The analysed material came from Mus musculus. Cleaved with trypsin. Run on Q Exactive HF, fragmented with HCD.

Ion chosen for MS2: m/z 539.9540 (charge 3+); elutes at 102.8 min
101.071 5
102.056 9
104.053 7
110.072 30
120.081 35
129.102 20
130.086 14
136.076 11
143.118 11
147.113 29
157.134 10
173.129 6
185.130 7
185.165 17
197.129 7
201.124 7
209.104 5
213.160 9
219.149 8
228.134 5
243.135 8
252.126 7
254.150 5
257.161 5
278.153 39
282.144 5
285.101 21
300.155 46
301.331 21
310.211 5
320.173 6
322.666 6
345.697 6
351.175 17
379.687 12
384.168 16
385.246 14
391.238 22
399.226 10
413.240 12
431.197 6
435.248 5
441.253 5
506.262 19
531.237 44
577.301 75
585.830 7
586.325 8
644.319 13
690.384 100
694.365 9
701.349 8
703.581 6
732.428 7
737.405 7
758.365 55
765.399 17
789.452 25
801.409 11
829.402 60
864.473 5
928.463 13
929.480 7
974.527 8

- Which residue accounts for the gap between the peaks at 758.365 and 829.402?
  Between the peaks lies a gap of 71.037, matching alanine (A), for which the residue mass is 71.037.

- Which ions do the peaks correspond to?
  {"147.113": "y1 +K", "278.153": "y2 +M", "391.238": "y3 +I", "506.262": "y4 +D", "577.301": "y5 +A", "690.384": "y6 +L", "345.697": "y6^2+", "789.452": "y7 +V", "974.527": "y10 +GGA", "285.101": "b2 +HM(+15.99)", "384.168": "b3 +V", "531.237": "b4 +F", "644.319": "b5 +L", "322.666": "b5^2+", "701.349": "b6 +G", "351.175": "b6^2+", "758.365": "b7 +G", "379.687": "b7^2+", "829.402": "b8 +A", "928.463": "b9 +V", "129.102": "y1-H2O", "130.086": "y1-NH3", "320.173": "b3-CH4SO", "694.365": "b7-CH4SO", "765.399": "b8-CH4SO", "864.473": "b9-CH4SO", "801.409": "a8", "157.134": "internal-LA-CO", "185.130": "internal-LA", "185.165": "internal-VL-CO", "213.160": "internal-VL", "228.134": "internal-LGG", "300.155": "internal-LAD", "399.226": "internal-VLAD", "413.240": "internal-LADI", "431.197": "internal-ADIM", "104.053": "immonium M", "110.072": "immonium H", "120.081": "immonium F"}

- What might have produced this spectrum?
  - HM(+15.99)VFLGGAVLADIMK - very high

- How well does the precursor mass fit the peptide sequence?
  The expected m/z is 539.9546, making the error -1.0 ppm.

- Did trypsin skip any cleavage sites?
  No.